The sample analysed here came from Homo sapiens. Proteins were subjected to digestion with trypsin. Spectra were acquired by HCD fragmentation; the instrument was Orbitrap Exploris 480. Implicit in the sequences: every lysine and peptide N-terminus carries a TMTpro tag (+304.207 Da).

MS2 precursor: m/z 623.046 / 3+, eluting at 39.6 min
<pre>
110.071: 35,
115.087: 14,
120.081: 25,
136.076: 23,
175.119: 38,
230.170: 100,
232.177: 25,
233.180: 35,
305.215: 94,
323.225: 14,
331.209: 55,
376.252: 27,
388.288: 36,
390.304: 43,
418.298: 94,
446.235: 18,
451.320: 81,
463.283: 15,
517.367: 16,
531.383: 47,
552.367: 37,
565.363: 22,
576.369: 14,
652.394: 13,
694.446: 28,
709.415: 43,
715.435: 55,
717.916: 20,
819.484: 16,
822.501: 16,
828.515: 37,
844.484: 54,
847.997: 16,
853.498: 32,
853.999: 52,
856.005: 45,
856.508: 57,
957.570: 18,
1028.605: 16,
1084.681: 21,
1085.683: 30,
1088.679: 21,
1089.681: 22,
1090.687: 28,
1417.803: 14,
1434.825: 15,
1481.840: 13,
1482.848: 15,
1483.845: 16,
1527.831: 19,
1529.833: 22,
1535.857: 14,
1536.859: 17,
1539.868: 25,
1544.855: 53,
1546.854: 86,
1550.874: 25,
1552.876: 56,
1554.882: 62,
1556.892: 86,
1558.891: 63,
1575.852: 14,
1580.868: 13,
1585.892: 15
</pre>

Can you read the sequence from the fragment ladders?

Since the precursor at m/z 623.046 has charge 3+, its neutral mass is 1866.116 Da.

y series (read from the C-terminus; start 19.018, water plus a proton):
y1 451.320: +432.302 = K(+304.21)
y2 565.363: +114.043 = N
y3 652.394: +87.031 = S
y4 709.415: +57.021 = G
y5 822.501: +113.086 = L/I
Remaining mass between the last y ion and MH+: 1044.62 = an unassigned stretch

b-ion ladder, read starting at the N-terminus, from a single proton (1.007):
b1 376.252: +375.245 = A with the terminal +304.21
b2 463.283: +87.031 = S
b3 576.369: +113.086 = L/I

The complement of y 822.501 lies 469.26 from b 576.369: an unassigned stretch

These steps get as far as ASL(469.26 Da)LGSNK, leaving the gaps open. Each L may be isoleucine.

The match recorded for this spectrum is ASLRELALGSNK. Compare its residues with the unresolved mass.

- RELA: calculated 469.265, observed 469.26
The peptide's calculated mass is 1866.118 Da.

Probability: 0.99
Ions assigned:
m/z 305.215: intact tag
m/z 451.320: y1
m/z 715.435: b4-17
m/z 844.484: b5-17
m/z 709.415: y4
m/z 376.252: b1
m/z 565.363: y2
m/z 957.570: b6-17
m/z 822.501: y5
m/z 1028.605: b7-17
m/z 463.283: b2
m/z 576.369: b3
m/z 652.394: y3